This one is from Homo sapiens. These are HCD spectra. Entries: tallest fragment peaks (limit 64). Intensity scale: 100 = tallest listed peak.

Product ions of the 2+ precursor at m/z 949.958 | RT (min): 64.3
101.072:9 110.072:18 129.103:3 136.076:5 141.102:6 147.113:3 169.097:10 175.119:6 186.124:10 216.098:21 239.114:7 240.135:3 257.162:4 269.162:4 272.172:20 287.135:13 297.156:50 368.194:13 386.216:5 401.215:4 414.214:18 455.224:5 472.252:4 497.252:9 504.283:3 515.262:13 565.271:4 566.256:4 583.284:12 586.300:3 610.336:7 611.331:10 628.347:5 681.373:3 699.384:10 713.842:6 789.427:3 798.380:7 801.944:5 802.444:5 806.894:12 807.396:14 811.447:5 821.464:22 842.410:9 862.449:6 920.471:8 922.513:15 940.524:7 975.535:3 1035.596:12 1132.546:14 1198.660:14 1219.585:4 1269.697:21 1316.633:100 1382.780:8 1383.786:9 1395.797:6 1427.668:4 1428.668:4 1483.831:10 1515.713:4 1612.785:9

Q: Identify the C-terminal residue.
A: R = arginine.

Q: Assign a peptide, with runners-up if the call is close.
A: SQAPAQPSPDMFQLEPR
ID confidence: very high
Competing matches: none close

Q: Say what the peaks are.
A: 101.072 -> Imm-Q | 141.102 -> internal AP-CO | 169.097 -> internal AP | 175.119 -> y1 | 216.098 -> b2 | 240.135 -> internal APA | 272.172 -> y2 | 287.135 -> b3 | 297.156 -> internal QAP | 368.194 -> internal QAPA | 401.215 -> y3 | 455.224 -> b5 | 565.271 -> b6-H2O | 566.256 -> b6-NH3 | 583.284 -> b6 | 713.842 -> y12-H2O++ | 789.427 -> y6 | 798.380 -> y14-NH3++ | 806.894 -> y14++ | 807.396 -> y14++ M+1 | 842.410 -> y15++ | 920.471 -> y7 | 1132.546 -> y9 | 1219.585 -> y10 | 1316.633 -> y11 | 1427.668 -> y12-NH3 | 1428.668 -> y12-NH3 M+1 | 1612.785 -> y14
Further peaks fit a co-eluting peptide: IYHTIAYLTPLPQPNR (2+), giving 386.216 -> y3 | 414.214 -> b3 | 515.262 -> b4 | 611.331 -> y5 | 628.347 -> b5 | 699.384 -> b6 | 821.464 -> y7 | 862.449 -> b7 | 922.513 -> y8 | 975.535 -> b8 | 1035.596 -> y9 | 1198.660 -> y10 | 1269.697 -> y11 | 1382.780 -> y12 | 1483.831 -> y13